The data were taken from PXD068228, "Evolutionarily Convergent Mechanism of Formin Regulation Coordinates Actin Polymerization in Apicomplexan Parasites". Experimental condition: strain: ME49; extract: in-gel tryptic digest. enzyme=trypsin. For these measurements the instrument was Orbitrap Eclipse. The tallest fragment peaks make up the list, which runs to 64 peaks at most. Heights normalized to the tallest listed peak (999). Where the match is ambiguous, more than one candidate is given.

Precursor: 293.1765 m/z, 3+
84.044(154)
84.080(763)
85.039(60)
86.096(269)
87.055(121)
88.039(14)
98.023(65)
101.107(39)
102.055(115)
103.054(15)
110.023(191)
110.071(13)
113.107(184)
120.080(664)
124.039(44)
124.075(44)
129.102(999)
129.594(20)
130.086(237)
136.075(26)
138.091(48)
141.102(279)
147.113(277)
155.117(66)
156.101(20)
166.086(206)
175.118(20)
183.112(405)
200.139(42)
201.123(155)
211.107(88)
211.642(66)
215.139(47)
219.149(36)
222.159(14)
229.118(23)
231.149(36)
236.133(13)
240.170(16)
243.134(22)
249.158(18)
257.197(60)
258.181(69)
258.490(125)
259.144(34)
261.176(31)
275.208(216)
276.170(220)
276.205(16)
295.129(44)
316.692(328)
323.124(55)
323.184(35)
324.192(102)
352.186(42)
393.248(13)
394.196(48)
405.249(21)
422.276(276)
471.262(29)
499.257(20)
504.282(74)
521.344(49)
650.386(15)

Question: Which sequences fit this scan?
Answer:
1. NLEVFKK | very strong

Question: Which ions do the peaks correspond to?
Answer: 84.044 immonium E-H2O, 84.080 immonium K-NH3, 86.096 immonium L/I, 87.055 a(1), 101.107 immonium K, 102.055 immonium E, 120.080 immonium F, 129.102 y(1)-H2O, 129.594 y(2)-NH3++, 130.086 y(1)-NH3, 147.113 y(1), 200.139 a(2), 211.107 b(2)-NH3, 211.642 y(3)++, 257.197 y(2)-H2O, 258.181 y(2)-NH3, 261.176 y(4)++, 275.208 y(2), 316.692 y(5)-H2O++, 405.249 y(3)-NH3, 422.276 y(3), 504.282 internal-EVFK, 521.344 y(4), 650.386 y(5)

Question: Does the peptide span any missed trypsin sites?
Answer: 1 left uncut: after K6.